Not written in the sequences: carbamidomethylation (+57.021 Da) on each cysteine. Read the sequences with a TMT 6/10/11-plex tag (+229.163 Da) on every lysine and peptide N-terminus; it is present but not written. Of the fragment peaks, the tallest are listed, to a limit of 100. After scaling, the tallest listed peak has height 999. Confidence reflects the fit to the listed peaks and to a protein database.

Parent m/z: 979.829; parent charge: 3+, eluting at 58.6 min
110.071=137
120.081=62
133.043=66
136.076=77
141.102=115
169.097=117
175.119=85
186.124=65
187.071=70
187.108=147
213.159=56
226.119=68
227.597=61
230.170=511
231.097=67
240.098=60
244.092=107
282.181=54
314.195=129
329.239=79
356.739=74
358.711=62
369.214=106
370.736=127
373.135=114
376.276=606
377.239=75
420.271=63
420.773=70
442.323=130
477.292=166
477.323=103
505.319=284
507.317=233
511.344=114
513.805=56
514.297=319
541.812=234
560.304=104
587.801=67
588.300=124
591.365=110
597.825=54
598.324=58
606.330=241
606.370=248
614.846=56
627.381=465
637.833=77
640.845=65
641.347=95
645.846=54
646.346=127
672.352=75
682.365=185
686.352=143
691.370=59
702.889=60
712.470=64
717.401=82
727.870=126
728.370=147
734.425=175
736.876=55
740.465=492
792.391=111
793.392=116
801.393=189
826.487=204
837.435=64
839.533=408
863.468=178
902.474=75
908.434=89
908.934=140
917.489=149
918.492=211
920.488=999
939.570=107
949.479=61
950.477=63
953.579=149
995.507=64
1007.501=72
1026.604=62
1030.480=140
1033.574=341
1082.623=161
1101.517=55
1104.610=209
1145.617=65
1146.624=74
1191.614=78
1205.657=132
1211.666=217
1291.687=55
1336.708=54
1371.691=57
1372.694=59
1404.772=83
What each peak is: 376.276 -> y1 +K, 505.319 -> y2 +E, 606.370 -> y3 +T, 734.425 -> y4 +Q, 863.468 -> y5 +E, 920.488 -> y6 +G, 1033.574 -> y7 +I, 1104.610 -> y8 +A, 1205.657 -> y9 +T, 1336.708 -> y10 +M, 377.239 -> b1 +F, 514.297 -> b2 +H, 627.381 -> b3 +L, 314.195 -> b3(2+), 740.465 -> b4 +I, 370.736 -> b4(2+), 839.533 -> b5 +V, 420.271 -> b5(2+), 953.579 -> b6 +N, 477.292 -> b6(2+), 1082.623 -> b7 +E, 541.812 -> b7(2+), 1211.666 -> b8 +E, 606.330 -> b8(2+), 1371.691 -> b9 +C, 686.352 -> b9(2+), 736.876 -> b10(2+) +T, 801.393 -> b11(2+) +E, 717.401 -> y4-17, 358.711 -> y4-18(2+), 902.474 -> y6-18, 597.825 -> b8-17(2+), 727.870 -> b10-18(2+), 792.391 -> b11-18(2+), 908.434 -> b13-18(2+), 908.934 -> b13-17(2+), 712.470 -> a4, 187.071 -> internal GE, 213.159 -> internal IV, 231.097 -> internal TE, 244.092 -> internal NE, 373.135 -> internal NEE, 110.071 -> immonium H, 120.081 -> immonium F, 133.043 -> immonium C(cam), 230.170 -> intact tag, 598.324 -> b8-17(2+) iso1, 728.370 -> b10-18(2+) iso1, 1372.694 -> b9 iso1
Best candidate: FHLIVNEECTEMTAIGEQTEK
Estimated confidence: 0.99
Competing matches: none in contention
Backbone bonds with an ion: 20 of 20
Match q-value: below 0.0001
Taxon: Mus musculus
Observed mass: 2936.465 Da
Residues the ladder does not order: none

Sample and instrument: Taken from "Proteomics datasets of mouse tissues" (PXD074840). Sample from Mus musculus. The enzyme used for digestion was trypsin. For these measurements the instrument was Orbitrap Exploris 240 and fragmentation was done by HCD.